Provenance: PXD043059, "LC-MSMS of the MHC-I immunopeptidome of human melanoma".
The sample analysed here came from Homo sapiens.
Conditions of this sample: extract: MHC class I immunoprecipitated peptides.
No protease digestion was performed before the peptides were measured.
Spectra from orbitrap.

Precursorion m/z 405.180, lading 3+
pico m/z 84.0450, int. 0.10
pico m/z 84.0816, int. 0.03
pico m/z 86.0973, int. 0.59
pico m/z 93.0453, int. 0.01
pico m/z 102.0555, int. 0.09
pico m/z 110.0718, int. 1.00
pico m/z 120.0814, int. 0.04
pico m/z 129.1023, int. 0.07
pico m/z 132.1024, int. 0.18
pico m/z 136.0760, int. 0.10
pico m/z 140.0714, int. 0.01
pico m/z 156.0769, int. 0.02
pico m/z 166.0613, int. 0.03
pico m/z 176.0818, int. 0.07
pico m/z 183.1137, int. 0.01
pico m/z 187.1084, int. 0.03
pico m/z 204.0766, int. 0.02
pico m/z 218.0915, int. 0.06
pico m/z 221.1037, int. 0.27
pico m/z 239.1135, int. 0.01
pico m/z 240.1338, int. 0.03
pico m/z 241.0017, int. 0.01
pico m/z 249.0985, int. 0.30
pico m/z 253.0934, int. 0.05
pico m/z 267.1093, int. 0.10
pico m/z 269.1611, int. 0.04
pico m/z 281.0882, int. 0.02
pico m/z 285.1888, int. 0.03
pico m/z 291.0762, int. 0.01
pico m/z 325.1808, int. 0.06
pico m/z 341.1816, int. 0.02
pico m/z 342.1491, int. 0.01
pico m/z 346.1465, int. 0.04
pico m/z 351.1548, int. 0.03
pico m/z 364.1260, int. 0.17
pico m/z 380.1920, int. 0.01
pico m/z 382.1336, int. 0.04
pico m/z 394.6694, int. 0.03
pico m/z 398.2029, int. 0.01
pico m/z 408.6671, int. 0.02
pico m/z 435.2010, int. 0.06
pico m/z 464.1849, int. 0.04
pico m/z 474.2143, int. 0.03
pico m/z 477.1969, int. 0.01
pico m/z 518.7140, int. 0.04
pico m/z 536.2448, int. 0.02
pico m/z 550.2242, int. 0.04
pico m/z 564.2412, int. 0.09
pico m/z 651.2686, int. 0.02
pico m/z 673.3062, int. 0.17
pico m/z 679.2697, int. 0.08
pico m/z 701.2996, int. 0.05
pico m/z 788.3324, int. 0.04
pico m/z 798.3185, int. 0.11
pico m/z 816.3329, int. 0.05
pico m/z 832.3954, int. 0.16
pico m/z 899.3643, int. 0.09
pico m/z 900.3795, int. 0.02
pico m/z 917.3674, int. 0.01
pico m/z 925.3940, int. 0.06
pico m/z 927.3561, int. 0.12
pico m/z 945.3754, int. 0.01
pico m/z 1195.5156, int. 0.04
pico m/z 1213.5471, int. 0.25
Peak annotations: 84.0450 Imm-E-H2O, 86.0973 Imm-L/I, 102.0555 a1, 110.0718 Imm-H, 132.1024 y1, 136.0760 Imm-Y, 239.1135 a2, 249.0985 b2-H2O, 253.0934 int(HD), 267.1093 b2, 269.1611 y2, 342.1491 b5-H2O^2+, 351.1548 b5^2+, 364.1260 b3-H2O, 380.1920 y3-H2O, 382.1336 b3, 398.2029 y3, 408.6671 b6^2+, 435.2010 int(DYR), 464.1849 b7-H2O^2+, 474.2143 y7^2+, 550.2242 int(DYRD), 564.2412 int(YRDE), 673.3062 a5, 701.2996 b5, 788.3324 a6, 798.3185 b6-H2O, 816.3329 b6, 832.3954 y6, 927.3561 b7-H2O, 945.3754 b7
Candidate: EHDYRDEHL - 0.99
Elemental formula: C51H72N16O19; Bonds covered: 6 of 8; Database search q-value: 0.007